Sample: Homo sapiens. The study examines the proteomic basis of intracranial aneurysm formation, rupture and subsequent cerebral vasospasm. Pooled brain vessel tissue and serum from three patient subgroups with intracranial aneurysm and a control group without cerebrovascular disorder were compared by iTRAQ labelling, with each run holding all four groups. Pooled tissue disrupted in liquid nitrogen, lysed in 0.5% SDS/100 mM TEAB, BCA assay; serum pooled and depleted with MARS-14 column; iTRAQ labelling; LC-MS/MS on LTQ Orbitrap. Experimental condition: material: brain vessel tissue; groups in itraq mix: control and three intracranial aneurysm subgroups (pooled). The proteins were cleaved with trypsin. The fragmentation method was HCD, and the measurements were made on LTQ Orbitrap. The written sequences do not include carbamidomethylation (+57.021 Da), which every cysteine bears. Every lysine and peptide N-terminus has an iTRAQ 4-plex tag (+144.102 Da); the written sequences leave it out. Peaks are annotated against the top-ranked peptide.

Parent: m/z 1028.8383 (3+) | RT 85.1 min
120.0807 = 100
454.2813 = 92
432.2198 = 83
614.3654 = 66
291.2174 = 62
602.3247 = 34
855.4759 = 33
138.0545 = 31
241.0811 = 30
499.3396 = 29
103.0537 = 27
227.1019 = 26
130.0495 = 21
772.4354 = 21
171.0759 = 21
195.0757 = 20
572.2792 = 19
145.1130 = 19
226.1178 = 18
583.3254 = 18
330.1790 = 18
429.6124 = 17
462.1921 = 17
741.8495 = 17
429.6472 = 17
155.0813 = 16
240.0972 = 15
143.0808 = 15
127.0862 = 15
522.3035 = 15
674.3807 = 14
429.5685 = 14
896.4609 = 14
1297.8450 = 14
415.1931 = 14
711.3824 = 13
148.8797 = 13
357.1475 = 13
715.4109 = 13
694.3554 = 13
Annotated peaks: y1+ 291.2174, y2+ 454.2813, y3+ 583.3254, y4+ 711.3824, y6+ 896.4609, b4+ 499.3396, b5+ 614.3654, b7+ 772.4354, y4-NH3+ 694.3554, b8-H2O+ 855.4759, int(EP) 227.1019, int(TANQ) 415.1931, immonium F 120.0807
Best candidate: LLGADSATVFNIQEPEEETANQEYK (fairly confident)
PTMs: only the fixed ones; Molecular formula: C129[13C]6H210N32[15N]2O48; Intensity explained: 47%; From protein: Palladin (PALLD, Q8WX93); Protein positions: 936-960; Protein's organism: Homo sapiens; Precursor neutral mass: 3083.493 Da; Residues whose order the peaks leave open: L1-A4, S6-A7, T8-T19, A20-N21